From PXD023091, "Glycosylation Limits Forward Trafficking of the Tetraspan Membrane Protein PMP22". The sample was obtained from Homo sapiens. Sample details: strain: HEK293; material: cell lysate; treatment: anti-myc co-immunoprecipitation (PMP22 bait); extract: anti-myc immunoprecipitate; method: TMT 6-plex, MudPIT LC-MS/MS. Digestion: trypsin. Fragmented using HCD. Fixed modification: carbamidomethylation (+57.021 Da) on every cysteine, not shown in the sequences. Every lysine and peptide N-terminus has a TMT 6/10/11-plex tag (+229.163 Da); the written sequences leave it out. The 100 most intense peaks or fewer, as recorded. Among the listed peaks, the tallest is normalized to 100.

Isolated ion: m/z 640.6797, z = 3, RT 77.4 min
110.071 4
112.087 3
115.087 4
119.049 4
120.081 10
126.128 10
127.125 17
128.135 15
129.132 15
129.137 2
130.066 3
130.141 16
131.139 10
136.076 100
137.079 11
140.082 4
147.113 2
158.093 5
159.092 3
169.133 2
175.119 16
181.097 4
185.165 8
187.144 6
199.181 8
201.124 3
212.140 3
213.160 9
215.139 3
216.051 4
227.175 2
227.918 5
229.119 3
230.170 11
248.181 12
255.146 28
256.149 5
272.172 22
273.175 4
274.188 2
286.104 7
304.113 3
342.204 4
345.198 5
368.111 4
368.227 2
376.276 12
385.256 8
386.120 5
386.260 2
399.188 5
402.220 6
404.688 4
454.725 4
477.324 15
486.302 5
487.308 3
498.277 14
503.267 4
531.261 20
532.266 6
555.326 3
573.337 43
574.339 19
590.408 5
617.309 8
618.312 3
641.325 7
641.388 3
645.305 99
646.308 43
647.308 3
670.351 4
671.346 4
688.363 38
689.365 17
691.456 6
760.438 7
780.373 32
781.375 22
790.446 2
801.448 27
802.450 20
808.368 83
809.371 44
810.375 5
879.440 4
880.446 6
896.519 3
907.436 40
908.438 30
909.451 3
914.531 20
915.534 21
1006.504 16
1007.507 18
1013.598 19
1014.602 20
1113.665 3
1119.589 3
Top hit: DGENYVVLLDSTLPR (confidence 0.99)
PTMs: only the fixed ones; Formula: C82[13C]4H139N20[15N]O28; Theoretical neutral mass: 1919.0203 Da; Share of listed intensity explained: 86%; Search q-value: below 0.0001; Stretches of unproven order: none
Peak annotations:
ion	m/z
R-NH3 immonium	112.09
reporter ion	126.13
reporter ion	127.13
reporter ion	128.14
reporter ion	129.13
reporter ion	129.14
reporter ion	130.14
reporter ion	131.14
Y immonium	136.08
Y immonium M+1	137.08
y1-NH3	158.09
y1	175.12
internal VL-CO	185.17
internal TL-CO	187.14
internal LL-CO	199.18
internal LD-CO	201.12
internal VL	213.16
internal TL	215.14
internal LL	227.18
internal LD	229.12
intact tag	230.17
y2-NH3	255.15
y2-NH3 M+1	256.15
y2	272.17
y2 M+1	273.18
internal DST-H2O	286.10
internal DST	304.11
internal LLD	342.20
b1	345.20
y3-NH3	368.23
y3	385.26
y3 M+1	386.26
b2	402.22
y4	486.30
y4 M+1	487.31
a3	503.27
b3	531.26
b3 M+1	532.27
y5-H2O	555.33
y5	573.34
y5 M+1	574.34
a4	617.31
a4 M+1	618.31
b4	645.31
b4 M+1	646.31
b4 M+2	647.31
y6-H2O	670.35
y6	688.36
y6 M+1	689.37
a5	780.37
a5 M+1	781.38
y7	801.45
y7 M+1	802.45
b5	808.37
b5 M+1	809.37
b5 M+2	810.38
a6	879.44
y8-H2O	896.52
b6	907.44
b6 M+1	908.44
y8	914.53
y8 M+1	915.53
b7	1006.50
b7 M+1	1007.51
y9	1013.60
y9 M+1	1014.60
b8	1119.59